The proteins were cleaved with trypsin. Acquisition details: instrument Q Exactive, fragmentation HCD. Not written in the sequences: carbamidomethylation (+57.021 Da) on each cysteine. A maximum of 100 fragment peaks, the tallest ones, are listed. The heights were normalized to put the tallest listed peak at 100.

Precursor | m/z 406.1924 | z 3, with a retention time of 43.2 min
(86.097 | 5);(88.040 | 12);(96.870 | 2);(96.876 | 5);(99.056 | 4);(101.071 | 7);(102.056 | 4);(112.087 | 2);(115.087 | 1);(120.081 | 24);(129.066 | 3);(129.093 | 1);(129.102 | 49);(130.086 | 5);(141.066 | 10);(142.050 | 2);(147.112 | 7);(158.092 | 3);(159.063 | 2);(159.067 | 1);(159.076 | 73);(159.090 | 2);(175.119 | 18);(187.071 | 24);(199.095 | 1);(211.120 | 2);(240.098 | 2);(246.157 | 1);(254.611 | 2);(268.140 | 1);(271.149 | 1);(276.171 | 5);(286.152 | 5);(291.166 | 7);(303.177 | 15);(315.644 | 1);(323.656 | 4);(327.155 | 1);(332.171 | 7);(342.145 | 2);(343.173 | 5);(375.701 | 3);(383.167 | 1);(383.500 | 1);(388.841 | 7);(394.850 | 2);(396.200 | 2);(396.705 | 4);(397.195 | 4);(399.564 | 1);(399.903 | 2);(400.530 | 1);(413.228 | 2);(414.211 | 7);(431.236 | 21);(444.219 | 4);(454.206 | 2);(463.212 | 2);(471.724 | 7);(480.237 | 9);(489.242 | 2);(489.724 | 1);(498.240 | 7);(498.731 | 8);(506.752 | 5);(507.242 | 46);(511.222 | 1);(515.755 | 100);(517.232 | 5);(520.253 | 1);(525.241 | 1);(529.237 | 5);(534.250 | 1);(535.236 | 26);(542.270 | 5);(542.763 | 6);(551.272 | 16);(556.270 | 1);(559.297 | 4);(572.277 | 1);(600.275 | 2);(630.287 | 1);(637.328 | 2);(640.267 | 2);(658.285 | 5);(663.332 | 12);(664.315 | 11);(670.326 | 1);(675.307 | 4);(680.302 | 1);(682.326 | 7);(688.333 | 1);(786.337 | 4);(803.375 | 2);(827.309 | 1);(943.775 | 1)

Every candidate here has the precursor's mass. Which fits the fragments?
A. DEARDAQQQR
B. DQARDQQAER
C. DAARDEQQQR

The answer is C. The counts of b and y ions that match are 7 for A, 2 for B and 13 for C.

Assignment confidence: 0.90
Explained peaks:
ion	m/z
y1	175.119
y2	303.177
y3	431.236
y4	559.297
y5	688.333
y7++	480.237
y8++	515.755
y9++	551.272
b2	187.071
b4	414.211
b5	529.237
b6	658.285
b7	786.337
y1-NH3	158.092
y2-NH3	286.152
y3-H2O	413.228
y4-NH3	542.270
y5-H2O	670.326
y7-NH3++	471.724
y8-H2O++	506.752
y8-NH3++	507.242
y9-NH3++	542.763
b3-H2O	240.098
b4-H2O	396.200
b4-NH3++	199.095
b5-H2O	511.222
b6-H2O	640.267
a1	88.040
a2	159.076
a6	630.287
ARD internal	343.173
imm(Q)	101.071
imm(E)	102.056
imm(R-NH3)	112.087